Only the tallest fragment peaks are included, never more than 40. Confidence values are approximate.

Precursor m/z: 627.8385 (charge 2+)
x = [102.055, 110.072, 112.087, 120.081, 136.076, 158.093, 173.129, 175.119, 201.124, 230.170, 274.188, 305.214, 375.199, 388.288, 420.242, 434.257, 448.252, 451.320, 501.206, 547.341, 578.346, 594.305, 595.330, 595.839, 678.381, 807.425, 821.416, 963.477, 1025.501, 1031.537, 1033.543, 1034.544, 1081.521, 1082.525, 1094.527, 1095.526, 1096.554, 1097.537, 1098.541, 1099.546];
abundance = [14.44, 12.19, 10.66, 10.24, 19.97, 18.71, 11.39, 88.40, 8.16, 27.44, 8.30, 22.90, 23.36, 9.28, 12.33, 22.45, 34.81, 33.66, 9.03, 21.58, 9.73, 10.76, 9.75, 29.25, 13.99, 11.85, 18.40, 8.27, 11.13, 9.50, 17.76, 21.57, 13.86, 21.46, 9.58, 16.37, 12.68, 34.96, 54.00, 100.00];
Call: [TMTpro]-EIMESSVR
Confidence: 0.99
Formula: C46[13C]7H92N12[15N]2O18S
Calculated mass: 1253.6610 Da
Precursor error: +1.1 ppm
Stretches of unproven order: none
Identified fragments:
Imm-E	102.055
Imm-R-NH3	112.087
y1-NH3	158.093
y1	175.119
y2	274.188
whole tag	305.214
b1	434.257
y4	448.252
b2	547.341
b3	678.381
b4	807.425
y7	821.416
b6-H2O	963.477

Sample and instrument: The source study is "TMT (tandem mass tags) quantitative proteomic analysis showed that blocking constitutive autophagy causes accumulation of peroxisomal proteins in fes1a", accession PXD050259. Sample source (organism): Arabidopsis thaliana. The protein sample was treated with trypsin for digestion. Instrument: Q Exactive HF (fragmentation by HCD).